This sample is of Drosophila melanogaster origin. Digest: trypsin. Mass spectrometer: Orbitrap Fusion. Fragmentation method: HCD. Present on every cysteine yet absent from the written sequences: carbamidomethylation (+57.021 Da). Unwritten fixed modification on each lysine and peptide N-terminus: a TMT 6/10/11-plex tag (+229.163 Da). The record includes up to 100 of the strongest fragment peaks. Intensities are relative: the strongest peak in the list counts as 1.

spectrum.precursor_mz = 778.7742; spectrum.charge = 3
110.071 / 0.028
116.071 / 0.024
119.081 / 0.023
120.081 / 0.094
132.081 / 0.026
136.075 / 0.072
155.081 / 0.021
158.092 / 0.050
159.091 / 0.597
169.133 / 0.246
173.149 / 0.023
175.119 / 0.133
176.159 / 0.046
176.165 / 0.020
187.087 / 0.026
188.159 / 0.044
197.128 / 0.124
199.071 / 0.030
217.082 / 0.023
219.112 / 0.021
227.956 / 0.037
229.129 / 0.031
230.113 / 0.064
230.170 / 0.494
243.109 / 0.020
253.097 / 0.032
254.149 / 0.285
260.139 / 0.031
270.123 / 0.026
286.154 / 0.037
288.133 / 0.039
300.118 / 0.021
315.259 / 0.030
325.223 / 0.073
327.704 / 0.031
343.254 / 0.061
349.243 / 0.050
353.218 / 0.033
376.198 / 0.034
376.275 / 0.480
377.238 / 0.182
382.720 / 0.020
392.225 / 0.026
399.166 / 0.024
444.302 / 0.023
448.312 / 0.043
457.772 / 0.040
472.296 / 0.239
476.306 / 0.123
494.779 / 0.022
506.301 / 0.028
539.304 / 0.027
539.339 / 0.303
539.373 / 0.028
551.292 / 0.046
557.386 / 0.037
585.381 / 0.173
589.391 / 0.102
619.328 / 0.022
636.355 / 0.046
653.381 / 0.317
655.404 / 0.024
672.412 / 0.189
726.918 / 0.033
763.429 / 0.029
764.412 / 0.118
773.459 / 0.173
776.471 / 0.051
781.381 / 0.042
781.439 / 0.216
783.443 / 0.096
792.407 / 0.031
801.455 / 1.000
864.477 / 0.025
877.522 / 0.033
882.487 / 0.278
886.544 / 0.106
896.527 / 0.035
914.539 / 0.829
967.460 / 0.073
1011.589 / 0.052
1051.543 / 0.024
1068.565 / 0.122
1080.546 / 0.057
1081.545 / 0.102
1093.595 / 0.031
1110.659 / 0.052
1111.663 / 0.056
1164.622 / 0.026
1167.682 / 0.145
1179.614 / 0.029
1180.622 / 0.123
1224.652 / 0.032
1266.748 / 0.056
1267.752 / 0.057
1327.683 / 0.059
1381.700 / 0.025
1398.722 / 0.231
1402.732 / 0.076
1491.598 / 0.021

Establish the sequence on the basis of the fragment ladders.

The 3+ precursor at m/z 778.7742 corresponds to a neutral mass of 2333.301 Da.

y series, read from the C-terminus, beginning at water plus a proton (19.018):
y1 376.275: +357.257 = K(+229.16)
y2 539.339: +163.064 = Y
y3 653.381: +114.042 = N
y4 781.439: +128.058 = Q
y5 882.487: +101.048 = T
y6 1068.565: +186.078 = W
y? 1224.652: +156.087 = a mass that would fit R, or G + V
Last y ion to whole peptide (MH+): 1109.66 = a gap (residues unknown)

Start at 1.007 (a proton) and follow the b series from the N-terminus:
b1 343.254: +342.247 = L/I with the terminal +229.16
b2 472.296: +129.042 = E
b3 585.381: +113.085 = L/I
b4 672.412: +87.031 = S
b5 801.455: +129.043 = E
b6 914.539: +113.084 = L/I
b7 1011.589: +97.050 = P
b8 1110.659: +99.070 = V
b9 1167.682: +57.023 = G
b10 1266.748: +99.066 = V

The spectrum matches LEISELPVGVWTQNYK, whose calculated mass is 2333.304 Da. Note that the steps do not separate L from I.

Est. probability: 99%
Fragment ions: 136.075 is Y immonium; 159.091 is W immonium; 169.133 is internal-PV-CO; 197.128 is internal-PV; 199.071 is internal-SE-H2O; 217.082 is internal-SE; 230.113 is internal-TQ; 230.170 is intact tag; 243.109 is internal-QN; 254.149 is internal-PVG; 260.139 is internal-WT-CO; 270.123 is internal-WT-H2O; 286.154 is internal-VW; 288.133 is internal-WT; 315.259 is a1; 343.254 is b1; 353.218 is internal-PVGV; 376.275 is y1; 444.302 is a2; 472.296 is b2; 539.339 is y2; 557.386 is a3; 585.381 is b3; 636.355 is y3-NH3; 653.381 is y3; 672.412 is b4; 763.429 is y4-H2O; 764.412 is y4-NH3; 773.459 is a5; 781.439 is y4; 783.443 is b5-H2O; 801.455 is b5; 864.477 is y5-H2O; 882.487 is y5; 886.544 is a6; 896.527 is b6-H2O; 914.539 is b6; 1011.589 is b7; 1051.543 is y6-NH3; 1068.565 is y6; 1110.659 is b8; 1111.663 is b8 M+1; 1167.682 is b9; 1224.652 is y8; 1266.748 is b10; 1267.752 is b10 M+1